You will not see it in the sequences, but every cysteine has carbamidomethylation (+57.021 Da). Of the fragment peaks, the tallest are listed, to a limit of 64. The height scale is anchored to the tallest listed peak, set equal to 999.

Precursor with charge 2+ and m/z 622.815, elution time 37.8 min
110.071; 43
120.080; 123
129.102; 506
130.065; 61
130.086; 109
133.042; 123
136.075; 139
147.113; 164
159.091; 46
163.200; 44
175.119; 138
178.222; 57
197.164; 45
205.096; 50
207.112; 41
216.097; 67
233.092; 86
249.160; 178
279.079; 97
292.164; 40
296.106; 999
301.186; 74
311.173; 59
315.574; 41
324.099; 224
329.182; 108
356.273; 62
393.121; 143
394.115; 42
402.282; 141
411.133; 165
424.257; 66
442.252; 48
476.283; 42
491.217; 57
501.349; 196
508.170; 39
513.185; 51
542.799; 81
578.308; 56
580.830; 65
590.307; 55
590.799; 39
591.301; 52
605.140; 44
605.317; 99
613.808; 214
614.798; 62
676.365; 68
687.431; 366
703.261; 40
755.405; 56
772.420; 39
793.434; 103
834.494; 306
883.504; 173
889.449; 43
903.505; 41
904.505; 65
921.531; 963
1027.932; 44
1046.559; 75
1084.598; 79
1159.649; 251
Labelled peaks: 120.080 immonium F, 129.102 y1-H2O, 130.086 y1-NH3, 133.042 a1, 136.075 immonium Y, 147.113 y1, 159.091 immonium W, 296.106 a2, 324.099 b2, 393.121 b3-H2O, 402.282 y3, 411.133 b3, 442.252 internal-WVR, 491.217 b7-H2O(2+), 501.349 y4, 542.799 y8(2+), 613.808 precursor-H2O(2+), 687.431 y5, 834.494 y6, 904.505 y7-NH3, 921.531 y7, 1084.598 y8
Best hit: CYSFWVRVK
Probability correct: 0.99
Not ruled out: n/a
Mods: only the fixed ones | Chemical formula: C59H85N15O13S | Intensity explained: 64% | Backbone bonds with an ion: 7 of 8 | Precursor neutral mass: 1243.615 Da | Residues the ladder does not order: R7-V8

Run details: Experimental condition: run type: standard. Fragment ions were generated by HCD. Origin: chemical peptide synthesis.